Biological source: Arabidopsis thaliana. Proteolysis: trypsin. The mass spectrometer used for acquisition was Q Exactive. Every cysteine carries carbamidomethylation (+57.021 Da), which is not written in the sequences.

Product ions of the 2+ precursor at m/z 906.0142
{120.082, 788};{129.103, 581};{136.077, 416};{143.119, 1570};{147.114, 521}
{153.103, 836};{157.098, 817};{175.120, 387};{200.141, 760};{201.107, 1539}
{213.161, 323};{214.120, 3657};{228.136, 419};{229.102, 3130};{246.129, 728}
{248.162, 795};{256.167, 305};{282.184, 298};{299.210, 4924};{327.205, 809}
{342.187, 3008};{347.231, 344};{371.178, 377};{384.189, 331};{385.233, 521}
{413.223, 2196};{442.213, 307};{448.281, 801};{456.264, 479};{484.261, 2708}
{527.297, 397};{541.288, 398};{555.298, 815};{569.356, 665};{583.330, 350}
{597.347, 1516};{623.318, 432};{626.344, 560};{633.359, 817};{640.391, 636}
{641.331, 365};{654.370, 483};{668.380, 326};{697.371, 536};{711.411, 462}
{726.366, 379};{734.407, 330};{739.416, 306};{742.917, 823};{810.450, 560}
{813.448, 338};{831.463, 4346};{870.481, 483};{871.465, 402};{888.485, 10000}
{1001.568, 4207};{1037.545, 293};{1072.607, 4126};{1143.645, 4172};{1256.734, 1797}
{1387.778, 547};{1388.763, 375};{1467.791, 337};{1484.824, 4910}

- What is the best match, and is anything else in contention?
  VGGIPMLAALGPTGQTVTK [very high, 99%]

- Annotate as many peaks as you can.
  888.485 -> y9 | 299.210 -> a4 | 1484.824 -> y15 | 831.463 -> y8 | 1001.568 -> y10 | 1143.645 -> y12 | 1072.607 -> y11 | 214.120 -> b3 | 229.102 -> int. PM | 342.187 -> int. IPM | 484.261 -> int. PMLAA | 413.223 -> int. PMLA | 1256.734 -> y13 | 201.107 -> int. PM-CO | 597.347 -> int. PMLAAL | 742.917 -> y15^2+ | 633.359 -> y6 | 157.098 -> b2 | 555.298 -> b6 | 327.205 -> b4 | 448.281 -> y4 | 248.162 -> y2 | 640.391 -> a7 | 129.103 -> a2 | 1387.778 -> y14 | 147.114 -> y1 | 870.481 -> y9-H2O | 228.136 -> int. GGI | 871.465 -> y9-NH3 | 347.231 -> y3 | 813.448 -> y8-H2O | 1467.791 -> y15-NH3 | 384.189 -> int. PTGQ | 734.407 -> y7 | 668.380 -> b7 | 739.416 -> b8 | 256.167 -> int. LAA

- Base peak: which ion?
  Identity of m/z 888.485: y9 - the last 9 residues (GPTGQTVTK), charge 1+.

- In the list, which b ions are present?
  b2, b3, b4, b6, b7 and b8.

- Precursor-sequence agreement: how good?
  Calculated m/z: 906.0084; error: +6.4 ppm.